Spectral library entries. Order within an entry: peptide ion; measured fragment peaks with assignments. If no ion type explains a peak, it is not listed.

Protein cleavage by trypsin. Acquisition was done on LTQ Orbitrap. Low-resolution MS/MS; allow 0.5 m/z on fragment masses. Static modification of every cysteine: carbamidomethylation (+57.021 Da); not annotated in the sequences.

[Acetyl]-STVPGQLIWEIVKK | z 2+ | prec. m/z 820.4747
• 312.2 <57> = b3-H2O
• 330.3 <56> = b3
• 374.4 <18> = y3
• 616.6 <31> = y5
• 655.9 <866> = y11++
• 705.5 <93> = y12++
• 802.6 <185> = y6
• 803.5 <53> = y6 isotope
• 811.2 <80> = p-H2O++
• 838.6 <22> = b8
• 915.7 <58> = y7
• 1024.6 <25> = b9
• 1028.8 <39> = y8
• 1030.0 <16> = y8 isotope
• 1310.8 <999> = y11
• 1311.9 <525> = y11 isotope
Confidence: high